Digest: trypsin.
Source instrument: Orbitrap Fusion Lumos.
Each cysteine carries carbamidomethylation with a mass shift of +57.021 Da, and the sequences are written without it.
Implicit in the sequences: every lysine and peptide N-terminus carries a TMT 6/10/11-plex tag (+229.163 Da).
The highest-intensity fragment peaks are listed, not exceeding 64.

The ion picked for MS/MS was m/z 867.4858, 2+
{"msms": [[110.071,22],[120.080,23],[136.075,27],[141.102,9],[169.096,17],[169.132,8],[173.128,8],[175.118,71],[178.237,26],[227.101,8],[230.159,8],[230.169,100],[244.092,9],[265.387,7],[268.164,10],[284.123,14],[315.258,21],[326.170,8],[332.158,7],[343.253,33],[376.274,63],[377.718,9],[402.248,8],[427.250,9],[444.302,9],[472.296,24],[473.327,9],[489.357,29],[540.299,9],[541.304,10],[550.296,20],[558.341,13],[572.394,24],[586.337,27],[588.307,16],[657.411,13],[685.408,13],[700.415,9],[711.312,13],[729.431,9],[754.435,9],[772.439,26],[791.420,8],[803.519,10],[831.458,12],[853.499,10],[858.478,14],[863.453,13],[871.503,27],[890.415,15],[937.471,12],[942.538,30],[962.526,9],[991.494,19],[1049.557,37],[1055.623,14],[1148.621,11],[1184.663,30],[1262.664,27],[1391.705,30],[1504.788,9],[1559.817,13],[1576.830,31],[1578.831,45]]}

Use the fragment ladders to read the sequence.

Precursor m/z 867.4858, charge 2+, neutral mass 1732.957 Da.

Beginning at water plus a proton (19.018), read the y ions from the C-terminus:
y1 175.118: +156.100 = R
y 550.296: +375.178 = a gap, left open
y 863.453: +313.157 = a gap, left open
y 962.526: +99.073 = V
y 1049.557: +87.031 = S
y 1148.621: +99.064 = V
y 1262.664: +114.043 = N
y 1391.705: +129.041 = E
From the end of the y ladder to the whole peptide (MH+): 342.26 = L/I with the terminal +229.16

For the b series, read from the N-terminus and start from a proton (1.007):
b1 343.253: +342.246 = L/I with the terminal +229.16
b2 472.296: +129.043 = E
b3 586.337: +114.041 = N
b4 685.408: +99.071 = V
b5 772.439: +87.031 = S
b6 871.503: +99.064 = V
b7 942.538: +71.035 = A
b8 1055.623: +113.085 = L/I
b9 1184.663: +129.040 = E

Reading, N- to C-terminus: LENVSVALE(375.178 Da)R (unresolved stretches are given as masses). L = Leu or Ile.

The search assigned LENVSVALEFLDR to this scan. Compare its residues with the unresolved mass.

- FLD: calculated 375.179, observed 375.178
The peptide's calculated mass is 1732.956 Da.

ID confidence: confident, 99%
Labelled peaks: [(175.12, "y1"), (550.30, "y4"), (863.45, "y7"), (962.53, "y8"), (1049.56, "y9"), (1148.62, "y10"), (1262.66, "y11"), (1391.71, "y12"), (343.25, "b1"), (472.30, "b2"), (586.34, "b3"), (685.41, "b4"), (772.44, "b5"), (871.50, "b6"), (942.54, "b7"), (1055.62, "b8"), (1184.66, "b9"), (754.44, "b5-H2O"), (853.50, "b6-H2O"), (315.26, "a1"), (444.30, "a2"), (558.34, "a3"), (657.41, "a4"), (858.48, "prec-H2O 2+"), (244.09, "int(EN)"), (120.08, "imm(F)"), (230.17, "tag ion")]